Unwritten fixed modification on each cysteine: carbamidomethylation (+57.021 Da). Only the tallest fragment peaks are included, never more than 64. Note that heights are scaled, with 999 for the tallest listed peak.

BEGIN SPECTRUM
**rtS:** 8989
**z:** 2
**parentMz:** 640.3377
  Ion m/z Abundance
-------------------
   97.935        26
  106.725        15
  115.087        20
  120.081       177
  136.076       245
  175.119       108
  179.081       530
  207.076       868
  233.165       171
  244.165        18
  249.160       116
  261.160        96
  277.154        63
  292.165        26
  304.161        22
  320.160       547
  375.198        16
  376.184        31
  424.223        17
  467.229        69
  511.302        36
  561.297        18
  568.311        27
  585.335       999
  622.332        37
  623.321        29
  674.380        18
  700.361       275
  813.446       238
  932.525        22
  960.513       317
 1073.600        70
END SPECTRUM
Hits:
1) [Carbamyl]-YLFIDPLAER	90%
Intensity explained: 92%
Cleavages seen: 8 of 9
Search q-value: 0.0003
Observed mass: 1278.661 Da
Fragment ions:
585.335	y5
207.076	b1
320.160	b2
179.081	a1
960.513	y8
700.361	y6
136.076	imm(Y)
813.446	y7
120.081	imm(F)
233.165	int LF-CO
175.119	y1
261.160	int LF
1073.600	y9
467.229	b3
376.184	int FID
568.311	y5-NH3
292.165	a2
304.161	y2
375.198	y3

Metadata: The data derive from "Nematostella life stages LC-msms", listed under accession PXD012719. Taxonomy: Nematostella vectensis. The digesting enzyme was trypsin. MS/MS on Q Exactive, fragmentation by HCD.